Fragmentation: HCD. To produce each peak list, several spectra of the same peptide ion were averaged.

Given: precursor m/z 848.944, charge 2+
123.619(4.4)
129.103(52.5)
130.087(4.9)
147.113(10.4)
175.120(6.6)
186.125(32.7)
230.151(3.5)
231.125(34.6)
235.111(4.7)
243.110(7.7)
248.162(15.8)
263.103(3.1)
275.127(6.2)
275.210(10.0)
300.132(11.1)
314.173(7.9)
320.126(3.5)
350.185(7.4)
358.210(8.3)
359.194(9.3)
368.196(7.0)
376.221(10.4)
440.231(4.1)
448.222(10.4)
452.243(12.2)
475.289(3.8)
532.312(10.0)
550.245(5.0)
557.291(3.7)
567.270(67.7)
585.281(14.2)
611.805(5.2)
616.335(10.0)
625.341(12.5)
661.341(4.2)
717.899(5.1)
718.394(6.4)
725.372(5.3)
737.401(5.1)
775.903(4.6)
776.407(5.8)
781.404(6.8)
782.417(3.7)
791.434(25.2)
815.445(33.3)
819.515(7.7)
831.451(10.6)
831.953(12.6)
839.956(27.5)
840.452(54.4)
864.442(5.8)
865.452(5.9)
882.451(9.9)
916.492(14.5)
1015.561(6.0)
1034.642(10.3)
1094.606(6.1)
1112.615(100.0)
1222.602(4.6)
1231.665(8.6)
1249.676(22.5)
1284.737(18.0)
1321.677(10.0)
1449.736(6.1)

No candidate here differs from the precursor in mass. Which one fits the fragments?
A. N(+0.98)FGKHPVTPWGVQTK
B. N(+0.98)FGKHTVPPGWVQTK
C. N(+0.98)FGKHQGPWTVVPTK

A fits best. Matched b and y ions stand at 26 for A, 23 for B and 14 for C.

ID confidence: very strong, 99%
Fragment ions: [(129.103, "y1-H2O"), (130.087, "y1-NH3"), (147.113, "y1"), (186.125, "int. GK"), (230.151, "y2-H2O"), (235.111, "a2"), (248.162, "y2"), (263.103, "b2"), (320.126, "b3"), (358.210, "y3-H2O"), (359.194, "y3-NH3"), (376.221, "y3"), (440.231, "int. PWGV"), (448.222, "b4"), (475.289, "y4"), (532.312, "y5"), (557.291, "a5"), (567.270, "b5-H2O"), (585.281, "b5"), (611.805, "b11++"), (616.335, "y11-H2O++"), (625.341, "y11++"), (661.341, "b12++"), (717.899, "y13++"), (718.394, "y6"), (725.372, "b13++"), (781.404, "b7"), (782.417, "b7 isotope"), (791.434, "y14++"), (815.445, "y7"), (864.442, "b8-H2O"), (865.452, "b8-H2O isotope"), (882.451, "b8"), (916.492, "y8"), (1015.561, "y9"), (1094.606, "y10-H2O"), (1112.615, "y10"), (1222.602, "b11"), (1231.665, "y11-H2O"), (1249.676, "y11"), (1321.677, "b12"), (1449.736, "b13")]